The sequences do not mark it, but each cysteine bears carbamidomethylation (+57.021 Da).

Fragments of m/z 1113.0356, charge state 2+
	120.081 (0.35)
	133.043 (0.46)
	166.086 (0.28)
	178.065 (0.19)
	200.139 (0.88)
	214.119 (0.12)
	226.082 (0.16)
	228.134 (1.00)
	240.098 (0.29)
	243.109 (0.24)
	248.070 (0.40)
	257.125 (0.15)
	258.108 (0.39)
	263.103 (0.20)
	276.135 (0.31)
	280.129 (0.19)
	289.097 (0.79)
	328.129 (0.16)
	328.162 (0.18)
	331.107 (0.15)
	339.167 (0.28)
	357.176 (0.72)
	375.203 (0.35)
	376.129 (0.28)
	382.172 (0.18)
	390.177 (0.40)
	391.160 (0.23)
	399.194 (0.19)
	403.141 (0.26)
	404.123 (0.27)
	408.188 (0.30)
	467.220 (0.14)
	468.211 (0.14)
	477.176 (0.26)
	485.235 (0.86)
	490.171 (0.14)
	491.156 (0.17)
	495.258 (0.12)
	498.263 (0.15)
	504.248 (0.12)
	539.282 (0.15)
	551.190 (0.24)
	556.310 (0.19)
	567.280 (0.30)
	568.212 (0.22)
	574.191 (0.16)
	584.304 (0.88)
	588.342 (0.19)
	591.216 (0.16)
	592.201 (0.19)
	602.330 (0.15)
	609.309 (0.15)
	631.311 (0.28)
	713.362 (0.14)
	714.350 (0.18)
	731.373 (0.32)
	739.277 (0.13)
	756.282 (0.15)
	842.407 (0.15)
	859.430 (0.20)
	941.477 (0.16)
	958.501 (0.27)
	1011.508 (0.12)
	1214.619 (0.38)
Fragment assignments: 166.086 (y1 +F) | 280.129 (y2 +N) | 408.188 (y3 +Q) | 228.134 (b2 +NI) | 357.176 (b3 +E) | 485.235 (b4 +Q) | 584.304 (b5 +V) | 731.373 (b6 +F) | 859.430 (b7 +Q) | 958.501 (b8 +V) | 1214.619 (b11 +ANA) | 263.103 (y2-NH3) | 390.177 (y3-H2O) | 391.160 (y3-NH3) | 551.190 (y4-NH3) | 739.277 (y6-NH3) | 339.167 (b3-H2O) | 467.220 (b4-H2O) | 468.211 (b4-NH3) | 567.280 (b5-NH3) | 713.362 (b6-H2O) | 714.350 (b6-NH3) | 842.407 (b7-NH3) | 941.477 (b8-NH3) | 200.139 (a2) | 556.310 (a5) | 214.119 (internal AAA) | 240.098 (internal EQ-H2O) | 243.109 (internal QN) | 248.070 (internal SC) | 257.125 (internal ANA) | 258.108 (internal EQ) | 276.135 (internal FQ) | 289.097 (internal CQ) | 328.162 (internal ANAA) | 375.203 (internal QVF) | 376.129 (internal SCQ) | 403.141 (internal CQN) | 477.176 (internal TSCQ) | 490.171 (internal SCQN) | 504.248 (internal EQVF) | 120.081 (F immonium) | 133.043 (C(cam) immonium)
Ranked matches:
1) NIEQVFQVANAAAITSCQNF [99%]
Modified residues: only the fixed ones | Elemental formula: C96H149N27O32S | Explained intensity: 80% | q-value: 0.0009 | Measured neutral mass: 2224.057 Da | Specificity: one end was not made by the enzyme

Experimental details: The study covers Spodoptera frugiperda and Trichoplusia ni. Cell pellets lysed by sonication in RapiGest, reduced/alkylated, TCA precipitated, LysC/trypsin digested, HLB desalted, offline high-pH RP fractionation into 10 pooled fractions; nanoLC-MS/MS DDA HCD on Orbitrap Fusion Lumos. Recorded for this sample: strain: Sf21; material: cells; extract: tryptic peptides, high pH reversed-phase prefractionated; method: MaxQuant Andromeda peak list, HCD FTMS. Cleavage enzyme: trypsin. Where isotope peaks gave a fragment's charge, it was converted to its singly charged m/z.